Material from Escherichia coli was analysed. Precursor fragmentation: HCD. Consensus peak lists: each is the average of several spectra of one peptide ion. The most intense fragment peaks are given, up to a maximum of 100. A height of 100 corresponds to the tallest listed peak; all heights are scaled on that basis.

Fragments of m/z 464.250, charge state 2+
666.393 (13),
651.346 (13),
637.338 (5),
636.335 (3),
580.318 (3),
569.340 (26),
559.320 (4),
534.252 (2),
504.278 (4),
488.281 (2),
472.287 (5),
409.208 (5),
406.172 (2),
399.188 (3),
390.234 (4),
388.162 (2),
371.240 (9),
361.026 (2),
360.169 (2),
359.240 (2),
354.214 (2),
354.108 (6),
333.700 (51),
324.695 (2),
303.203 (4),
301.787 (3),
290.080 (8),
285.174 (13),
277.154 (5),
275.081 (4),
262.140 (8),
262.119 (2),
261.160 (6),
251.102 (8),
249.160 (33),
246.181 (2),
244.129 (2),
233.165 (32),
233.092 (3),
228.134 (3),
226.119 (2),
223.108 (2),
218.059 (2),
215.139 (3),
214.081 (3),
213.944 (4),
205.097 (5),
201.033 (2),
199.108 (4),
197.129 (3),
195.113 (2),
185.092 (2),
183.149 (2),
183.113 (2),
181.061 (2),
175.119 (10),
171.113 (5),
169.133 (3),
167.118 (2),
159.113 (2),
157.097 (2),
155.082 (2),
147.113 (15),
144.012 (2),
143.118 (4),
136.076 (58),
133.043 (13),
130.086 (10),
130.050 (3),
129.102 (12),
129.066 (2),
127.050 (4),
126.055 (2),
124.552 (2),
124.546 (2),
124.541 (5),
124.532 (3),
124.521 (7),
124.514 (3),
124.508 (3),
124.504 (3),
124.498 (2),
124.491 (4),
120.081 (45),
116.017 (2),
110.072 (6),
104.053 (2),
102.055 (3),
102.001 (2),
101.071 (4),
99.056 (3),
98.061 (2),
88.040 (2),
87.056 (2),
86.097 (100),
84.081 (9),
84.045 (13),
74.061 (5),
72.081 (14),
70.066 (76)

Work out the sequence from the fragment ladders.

The precursor's neutral mass is 926.485 Da, given m/z 464.250 and charge 2+.

y ladder (C-terminus first), start = water + proton (19.018):
y1 147.113: +128.095 = K
y2 246.181: +99.068 = V
y3 303.203: +57.022 = G
y4 390.234: +87.031 = S
y5 504.278: +114.044 = N
y6 651.346: +147.068 = F
Subtract the last y ion from the whole peptide (MH+): 276.15 = possibly L/I + Y

Sequence with mass gaps: <276.15>FNSGVK.

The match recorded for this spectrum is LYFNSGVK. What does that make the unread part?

- LY: calculated 276.147, observed 276.15
Peptide mass: 926.486 Da (calculated).

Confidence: 99%
Marked peaks: L/I immonium = 86.097, Y immonium = 136.076, F immonium = 120.081, a2 = 249.160, y1 = 147.113, V immonium = 72.081, y6 = 651.346, y1-H2O = 129.102, y1-NH3 = 130.086, K-NH3 immonium = 84.081, b2 = 277.154, y4 = 390.234, y5 = 504.278, y3 = 303.203, y5-NH3(2+) = 244.129, N immonium = 87.056, internal FNSG = 406.172, y2 = 246.181